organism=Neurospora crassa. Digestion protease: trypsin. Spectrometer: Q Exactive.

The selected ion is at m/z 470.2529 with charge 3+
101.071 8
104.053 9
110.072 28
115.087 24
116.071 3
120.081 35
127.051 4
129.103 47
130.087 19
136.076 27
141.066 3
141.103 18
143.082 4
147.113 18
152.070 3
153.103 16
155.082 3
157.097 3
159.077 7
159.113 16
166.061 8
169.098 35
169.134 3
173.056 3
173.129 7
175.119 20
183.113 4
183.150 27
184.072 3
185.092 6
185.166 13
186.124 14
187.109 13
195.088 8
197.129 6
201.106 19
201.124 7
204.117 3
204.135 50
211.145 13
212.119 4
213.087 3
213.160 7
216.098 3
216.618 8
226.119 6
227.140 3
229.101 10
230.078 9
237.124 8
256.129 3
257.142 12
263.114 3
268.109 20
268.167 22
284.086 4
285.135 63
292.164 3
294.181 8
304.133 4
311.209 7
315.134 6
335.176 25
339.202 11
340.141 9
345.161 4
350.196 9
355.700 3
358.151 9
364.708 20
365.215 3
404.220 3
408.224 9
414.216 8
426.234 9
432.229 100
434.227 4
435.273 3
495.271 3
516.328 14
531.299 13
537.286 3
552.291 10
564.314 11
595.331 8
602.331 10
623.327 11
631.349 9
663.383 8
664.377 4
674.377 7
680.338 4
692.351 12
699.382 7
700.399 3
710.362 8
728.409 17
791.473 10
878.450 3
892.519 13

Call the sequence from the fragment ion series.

Precursor m/z = 470.2529, charge = 3+, neutral mass = 1407.737 Da.

y ions, from the C-terminus, starting at water plus a proton (19.018):
y1 147.113: +128.095 = K
y2 204.135: +57.022 = G
y3 335.176: +131.041 = M
y4 432.229: +97.053 = P
y5 531.299: +99.070 = V
y6 602.331: +71.032 = A
y7 699.382: +97.051 = P
MH+ minus the last y ion: 709.36 = a gap, not read here

Beginning at a proton (1.007), read the b ions from the N-terminus:
b2 285.135: +284.128 = a gap, perhaps F + H
b4 495.271: +210.136 = a gap, perhaps L/I + P
b5 552.291: +57.020 = G
b6 623.327: +71.036 = A
b7 710.362: +87.035 = S
b9 878.450: +168.088 = a gap, perhaps A + P

The steps fix <gap 284.128><gap 210.136>GASPAVPMGK, where a mass stands for residues that they leave open.

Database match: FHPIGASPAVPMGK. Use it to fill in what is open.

Gap 284.128 -> FH (284.127)
Gap 210.136 -> PI (210.137)
Calculated mass 1407.733 Da; observed 1407.737 Da.

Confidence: very high
Fragment annotation: M immonium (104.053), H immonium (110.072), F immonium (120.081), y1-H2O (129.103), y1-NH3 (130.087), y1 (147.113), y2-H2O (186.124), y2-NH3 (187.109), y2 (204.135), internal GAS (216.098), y4²⁺ (216.618), internal ASP (256.129), a2 (257.142), internal PIG (268.167), b2 (285.135), y3 (335.176), internal PIGA (339.202), y7²⁺ (350.196), y4-H2O (414.216), internal PIGAS (426.234), y4 (432.229), b4 (495.271), y5 (531.299), b5 (552.291), a6 (595.331), y6 (602.331), b6 (623.327), y13²⁺ (631.349), b7-H2O (692.351), y7 (699.382), b7 (710.362), b9 (878.450)